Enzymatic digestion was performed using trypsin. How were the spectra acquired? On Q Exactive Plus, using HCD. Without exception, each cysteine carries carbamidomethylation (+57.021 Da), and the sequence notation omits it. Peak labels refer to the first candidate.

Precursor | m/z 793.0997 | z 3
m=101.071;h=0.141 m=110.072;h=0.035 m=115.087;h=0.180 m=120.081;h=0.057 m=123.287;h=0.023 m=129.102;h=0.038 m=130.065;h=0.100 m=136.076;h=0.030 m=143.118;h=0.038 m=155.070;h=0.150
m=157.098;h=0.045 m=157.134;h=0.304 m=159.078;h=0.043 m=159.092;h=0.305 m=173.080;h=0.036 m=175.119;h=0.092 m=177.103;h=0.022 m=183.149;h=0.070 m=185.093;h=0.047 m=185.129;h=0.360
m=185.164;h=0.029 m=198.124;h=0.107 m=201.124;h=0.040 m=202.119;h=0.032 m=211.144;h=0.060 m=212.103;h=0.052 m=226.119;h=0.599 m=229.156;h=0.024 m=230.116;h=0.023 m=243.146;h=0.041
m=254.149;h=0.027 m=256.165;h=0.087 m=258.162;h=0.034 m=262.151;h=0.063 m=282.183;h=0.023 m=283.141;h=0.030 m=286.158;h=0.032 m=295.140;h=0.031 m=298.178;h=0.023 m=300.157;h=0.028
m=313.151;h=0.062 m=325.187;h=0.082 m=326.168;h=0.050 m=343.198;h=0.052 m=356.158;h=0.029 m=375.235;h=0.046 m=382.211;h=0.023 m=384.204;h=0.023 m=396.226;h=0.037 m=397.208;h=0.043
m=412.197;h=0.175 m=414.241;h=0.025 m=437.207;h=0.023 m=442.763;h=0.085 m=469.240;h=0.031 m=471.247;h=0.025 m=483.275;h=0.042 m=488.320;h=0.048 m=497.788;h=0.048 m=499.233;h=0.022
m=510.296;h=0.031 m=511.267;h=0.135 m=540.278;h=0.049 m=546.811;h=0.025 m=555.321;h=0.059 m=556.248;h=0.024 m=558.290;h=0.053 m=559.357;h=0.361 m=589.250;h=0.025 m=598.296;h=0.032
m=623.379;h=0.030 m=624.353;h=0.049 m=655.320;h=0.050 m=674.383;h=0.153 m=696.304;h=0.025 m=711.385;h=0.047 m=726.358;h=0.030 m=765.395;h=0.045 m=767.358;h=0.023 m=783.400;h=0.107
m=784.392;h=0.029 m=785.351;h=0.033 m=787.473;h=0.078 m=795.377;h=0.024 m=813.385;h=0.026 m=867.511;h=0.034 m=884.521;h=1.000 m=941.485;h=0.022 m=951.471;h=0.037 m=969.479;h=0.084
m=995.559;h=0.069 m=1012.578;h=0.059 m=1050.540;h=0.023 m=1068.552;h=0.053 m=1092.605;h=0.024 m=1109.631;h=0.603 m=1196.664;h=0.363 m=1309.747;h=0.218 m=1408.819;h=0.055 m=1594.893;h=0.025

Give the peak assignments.
175.119 [y1 +R] | 262.151 [y2 +S] | 375.235 [y3 +L] | 488.320 [y4 +L] | 559.357 [y5 +A] | 674.383 [y6 +D] | 787.473 [y7 +L] | 884.521 [y8 +P] | 442.763 [y8²⁺] | 1012.578 [y9 +Q] | 1109.631 [y10 +P] | 555.321 [y10²⁺] | 1196.664 [y11 +S] | 1309.747 [y12 +I] | 1408.819 [y13 +V] | 1594.893 [y14 +W] | 185.129 [b2 +AL] | 256.165 [b3 +A] | 343.198 [b4 +S] | 558.290 [b7 +AGS] | 783.400 [b9 +PQ] | 969.479 [b10 +W] | 1068.552 [b11 +V] | 995.559 [y9-NH3] | 497.788 [y9-H2O²⁺] | 1092.605 [y10-NH3] | 546.811 [y10-NH3²⁺] | 325.187 [b4-H2O] | 396.226 [b5-H2O] | 540.278 [b7-H2O] | 765.395 [b9-H2O] | 951.471 [b10-H2O] | 1050.540 [b11-H2O] | 157.134 [a2] | 941.485 [a10] | 157.098 [internal SP-CO] | 159.078 [internal AS] | 183.149 [internal PL-CO] | 185.093 [internal SP] | 198.124 [internal PQ-CO] | 201.124 [internal IS] | 211.144 [internal PL] | 212.103 [internal ASA-H2O] | 226.119 [internal PQ] | 230.116 [internal ASA] | 258.162 [internal WV-CO] | 286.158 [internal WV] | 295.140 [internal SPQ-H2O] | 298.178 [internal ISP] | 300.157 [internal LDA] | 313.151 [internal SPQ] | 326.168 [internal PLD] | 397.208 [internal PLDA] | 412.197 [internal PQW] | 499.233 [internal SPQW] | 510.296 [internal PLDAL] | 511.267 [internal PQWV] | 623.379 [internal PLDALL] | 624.353 [internal PQWVI] | 711.385 [internal PQWVIS] | 101.071 [immonium Q] | 159.092 [immonium W]

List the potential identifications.
ALASAGSPQWVISPQPLDALLSR
Estimated confidence: firm, 99%
Other candidates: none

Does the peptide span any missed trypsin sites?
There are none.

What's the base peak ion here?
What appears at m/z 884.521 is y8, namely the last 8 residues (PLDALLSR), charge 1+.

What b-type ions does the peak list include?
b2, b3, b4, b7, b9, b10 and b11.